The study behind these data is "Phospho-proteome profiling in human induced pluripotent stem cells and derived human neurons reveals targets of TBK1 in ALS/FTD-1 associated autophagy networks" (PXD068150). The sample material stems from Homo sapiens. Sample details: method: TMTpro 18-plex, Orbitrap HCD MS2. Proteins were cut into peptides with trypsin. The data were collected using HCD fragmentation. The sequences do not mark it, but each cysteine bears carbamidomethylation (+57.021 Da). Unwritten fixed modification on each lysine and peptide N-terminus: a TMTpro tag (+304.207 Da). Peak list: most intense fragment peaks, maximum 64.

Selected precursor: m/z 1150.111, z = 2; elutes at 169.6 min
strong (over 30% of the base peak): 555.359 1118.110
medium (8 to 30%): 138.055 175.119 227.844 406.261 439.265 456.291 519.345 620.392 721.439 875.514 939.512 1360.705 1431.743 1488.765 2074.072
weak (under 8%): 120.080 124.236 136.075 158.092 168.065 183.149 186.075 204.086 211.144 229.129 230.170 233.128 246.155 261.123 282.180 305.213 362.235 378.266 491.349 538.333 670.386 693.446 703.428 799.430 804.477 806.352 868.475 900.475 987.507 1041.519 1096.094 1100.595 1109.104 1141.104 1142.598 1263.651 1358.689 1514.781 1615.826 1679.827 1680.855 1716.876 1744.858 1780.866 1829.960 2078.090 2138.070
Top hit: TLTTM[+15.9949]APYLSTEDVPLAR, probability 99%
Elemental formula: C95[13C]7H168N22[15N]2O33S | Monoisotopic mass: 2298.2102 Da | Intensity explained: 80% | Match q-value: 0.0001 | Observed mass: 2298.207 Da | Stretches of unproven order: P15-L16
What each peak is: Y immonium = 136.075; y1-NH3 = 158.092; y1 = 175.119; internal-PL-CO = 183.149; internal-PL = 211.144; y2-NH3 = 229.129; internal-PY-CO = 233.128; y2 = 246.155; internal-PY = 261.123; internal-PLA = 282.180; cleaved tag = 305.213; a1 = 378.266; b1 = 406.261; y4-NH3 = 439.265; y4 = 456.291; a2 = 491.349; b2 = 519.345; y5-NH3 = 538.333; y5 = 555.359; b3 = 620.392; y6 = 670.386; a4 = 693.446; b4-H2O = 703.428; b4 = 721.439; y7 = 799.430; b5-CH4SO = 804.477; b5 = 868.475; b6-CH4SO = 875.514; y8 = 900.475; b6 = 939.512; y9 = 987.507; y10 = 1100.595; precursor-CH4SO^2 = 1118.110; precursor-H2O^2 = 1141.104; y11 = 1263.651; y12 = 1360.705; y13 = 1431.743; y14-CH4SO = 1514.781; y15-CH4SO = 1615.826; y15 = 1679.827; b13-CH4SO = 1680.855; y16-CH4SO = 1716.876; b13 = 1744.858; y16 = 1780.866; y17-CH4SO = 1829.960